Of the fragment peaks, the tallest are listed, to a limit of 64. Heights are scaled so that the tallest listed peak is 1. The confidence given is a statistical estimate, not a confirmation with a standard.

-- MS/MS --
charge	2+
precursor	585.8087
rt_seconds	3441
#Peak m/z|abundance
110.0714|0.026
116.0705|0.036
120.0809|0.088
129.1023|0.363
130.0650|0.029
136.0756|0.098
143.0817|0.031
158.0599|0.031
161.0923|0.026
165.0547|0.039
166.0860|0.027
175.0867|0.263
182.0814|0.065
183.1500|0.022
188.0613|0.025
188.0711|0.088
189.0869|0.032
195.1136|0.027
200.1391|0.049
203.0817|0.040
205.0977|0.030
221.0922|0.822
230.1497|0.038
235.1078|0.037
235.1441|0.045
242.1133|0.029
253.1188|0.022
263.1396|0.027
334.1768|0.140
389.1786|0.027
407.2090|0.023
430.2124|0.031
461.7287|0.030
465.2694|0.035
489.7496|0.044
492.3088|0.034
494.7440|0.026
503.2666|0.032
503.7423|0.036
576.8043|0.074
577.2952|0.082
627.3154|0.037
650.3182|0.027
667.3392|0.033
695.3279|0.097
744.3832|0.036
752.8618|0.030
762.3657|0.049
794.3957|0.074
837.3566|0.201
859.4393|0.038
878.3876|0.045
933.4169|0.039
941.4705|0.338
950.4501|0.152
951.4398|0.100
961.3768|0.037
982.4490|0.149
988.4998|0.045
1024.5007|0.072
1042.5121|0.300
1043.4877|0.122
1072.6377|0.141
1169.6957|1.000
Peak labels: 166.0860 (y1), 695.3279 (y5), 794.3957 (y6), 941.4705 (y7), 1042.5121 (y8), 230.1497 (b2), 503.2666 (b8++), 1024.5007 (y8-H2O), 988.4998 (b8-NH3), 576.8043 (precursor-H2O++), 577.2952 (precursor-NH3++), 120.0809 (F immonium)
Likeliest peptide: KTFVQRNMF
Confidence: 99%
Other candidates: n/a
Precursor mass error: +1.1 ppm
Share of listed intensity explained: 20%
Bond coverage: 5 of 8
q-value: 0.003
From protein: Integrator complex subunit 11 (INTS11, Q5TA45)
Location: 292-300
Species: Homo sapiens
Order taken from the database: Q5-M8

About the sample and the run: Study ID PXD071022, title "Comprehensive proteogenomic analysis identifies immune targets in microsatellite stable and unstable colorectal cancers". The sample material stems from Homo sapiens. Frozen tumour tissue was homogenised and lysed in CHAPS. MHC I complexes were immunoprecipitated with W6/32, eluted with acid and peptides desalted on C18 stage tips. Runs used a nanoLC Aurora 25 cm C18 column with a 106 min gradient on an Orbitrap Ascend in DDA mode. The analysis was done without digesting the sample with a protease. Analysis was carried out on Orbitrap Ascend.